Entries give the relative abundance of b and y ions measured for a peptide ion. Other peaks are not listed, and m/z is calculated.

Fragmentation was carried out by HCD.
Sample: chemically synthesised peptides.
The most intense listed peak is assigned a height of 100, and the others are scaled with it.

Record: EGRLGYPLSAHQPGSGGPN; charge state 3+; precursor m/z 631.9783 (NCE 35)
	133.061:7 (y1)
	230.114:100 (y2)
	287.135:15 (y3)
	338.674:1 (b6++)
	343.172:4 (b3)
	344.156:4 (y4)
	387.201:12 (b7++)
	431.188:1 (y5)
	443.743:3 (b8++)
	456.257:2 (b4)
	487.259:3 (b9++)
	513.278:4 (b5)
	585.263:10 (y7)
	591.307:26 (b11++)
	655.336:63 (b12++)
	676.341:41 (b6)
	691.328:1 (y14++)
	703.862:2 (b13++)
	732.373:5 (b14++)
	773.394:2 (b7)
	775.889:1 (b15++)
	776.381:2 (y16++)
	804.400:2 (b16++)
	832.911:12 (b17++)
	886.478:9 (b8)
	921.417:2 (y10)
	973.510:8 (b9)
	1008.449:2 (y11)
	1044.547:35 (b10)
	1181.606:19 (b11)
	1309.665:17 (b12)

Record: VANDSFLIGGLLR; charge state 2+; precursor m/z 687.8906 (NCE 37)
	171.113:22 (b2)
	175.119:24 (y1)
	285.156:6 (b3)
	288.203:6 (y2)
	400.183:6 (b4)
	401.287:3 (y3)
	458.309:13 (y4)
	487.215:2 (b5)
	515.330:100 (y5)
	628.414:80 (y6)
	634.283:1 (b6)
	741.498:74 (y7)
	747.367:1 (b7)
	888.567:52 (y8)
	975.599:49 (y9)
	1090.625:25 (y10)
	1204.668:21 (y11)
	1275.706:10 (y12)

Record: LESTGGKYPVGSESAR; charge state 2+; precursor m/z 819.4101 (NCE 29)
	175.119:4 (y1)
	243.134:12 (b2)
	246.156:1 (y2)
	330.166:4 (b3)
	333.188:6 (y3)
	401.706:1 (y8++)
	462.231:2 (y4)
	483.238:1 (y9++)
	488.235:2 (b5)
	545.257:2 (b6)
	547.285:2 (y10++)
	549.263:3 (y5)
	575.796:3 (y11++)
	604.307:6 (y12++)
	606.284:12 (y6)
	654.831:10 (y13++)
	673.352:13 (b7)
	698.347:45 (y14++)
	705.353:5 (y7)
	762.868:12 (y15++)
	802.405:100 (y8)
	836.415:28 (b8)
	933.468:1 (b9)
	965.469:48 (y9)
	1032.536:3 (b10)
	1089.557:1 (b11)
	1093.564:6 (y10)
	1150.585:10 (y11)
	1176.589:1 (b12)
	1207.607:15 (y12)
	1305.632:1 (b13)
	1308.654:3 (y13)
	1395.686:8 (y14)
	1463.701:1 (b15)

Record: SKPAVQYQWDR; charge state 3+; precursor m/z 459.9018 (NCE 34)
	175.119:76 (y1)
	216.134:25 (b2)
	242.150:4 (b5++)
	290.146:26 (y2)
	384.224:21 (b4)
	476.225:100 (y3)
	483.293:20 (b5)
	604.284:61 (y4)
	611.351:11 (b6)
	767.347:88 (y5)
	774.414:3 (b7)
	895.406:16 (y6)
	994.474:8 (y7)
	1065.511:4 (y8)

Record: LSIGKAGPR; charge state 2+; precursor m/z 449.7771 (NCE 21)
	175.119:2 (y1)
	201.123:28 (b2)
	264.666:2 (y5++)
	272.172:2 (y2)
	293.177:7 (y6++)
	329.193:18 (y3)
	349.719:100 (y7++)
	371.229:8 (b4)
	393.235:100 (y8++)
	400.230:42 (y4)
	499.324:8 (b5)
	528.325:18 (y5)
	570.361:11 (b6)
	585.347:92 (y6)
	698.431:40 (y7)
	785.463:16 (y8)

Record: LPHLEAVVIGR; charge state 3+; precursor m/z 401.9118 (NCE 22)
	173.116:8 (y3++)
	175.119:4 (y1)
	211.144:1 (b2)
	222.650:18 (y4++)
	232.140:35 (y2)
	272.184:3 (y5++)
	295.668:3 (b5++)
	307.703:1 (y6++)
	331.187:5 (b6++)
	345.224:100 (y3)
	348.203:3 (b3)
	372.224:1 (y7++)
	380.721:6 (b7++)
	430.255:2 (b8++)
	444.293:88 (y4)
	461.287:2 (b4)
	497.296:3 (y9++)
	543.361:6 (y5)
	545.822:18 (y10++)
	590.330:6 (b5)
	614.398:3 (y6)
	661.367:45 (b6)
	743.441:2 (y7)
	760.435:46 (b7)
	856.525:2 (y8)
	859.504:9 (b8)

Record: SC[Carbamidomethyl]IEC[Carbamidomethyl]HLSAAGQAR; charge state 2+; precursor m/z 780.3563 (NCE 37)
	175.119:26 (y1)
	248.070:96 (b2)
	361.154:15 (b3)
	431.236:16 (y4)
	490.197:15 (b4)
	502.273:15 (y5)
	573.310:35 (y6)
	660.342:100 (y7)
	773.426:81 (y8)
	910.485:45 (y9)
	1070.516:36 (y10)
	1199.559:31 (y11)
	1312.643:14 (y12)

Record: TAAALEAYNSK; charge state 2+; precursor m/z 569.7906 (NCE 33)
	147.113:9 (y1)
	173.092:100 (b2)
	234.145:11 (y2)
	244.129:81 (b3)
	315.166:31 (b4)
	348.188:24 (y3)
	412.711:6 (y7++)
	428.250:6 (b5)
	511.251:25 (y4)
	582.288:51 (y5)
	711.331:78 (y6)
	824.415:68 (y7)
	895.452:52 (y8)
	966.489:73 (y9)
	1037.526:6 (y10)

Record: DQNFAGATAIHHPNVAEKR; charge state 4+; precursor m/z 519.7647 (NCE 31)
	175.119:23 (y1)
	244.093:65 (b2)
	303.214:22 (y2)
	358.136:16 (b3)
	363.197:6 (y9+++)
	400.891:8 (y10+++)
	407.233:49 (y7++)
	424.570:7 (y11+++)
	432.257:6 (y3)
	458.253:33 (y12+++)
	475.762:25 (y8++)
	481.932:11 (y13+++)
	500.939:60 (y14+++)
	503.294:12 (y4)
	505.204:9 (b4)
	524.618:44 (y15+++)
	544.291:46 (y9++)
	573.641:13 (y16+++)
	600.833:35 (y10++)
	611.655:4 (y17+++)
	636.352:53 (y11++)
	686.876:58 (y12++)
	704.300:5 (b7)
	722.394:23 (y13++)
	750.905:100 (y14++)
	786.424:77 (y15++)
	813.458:54 (y7)
	950.517:17 (y8)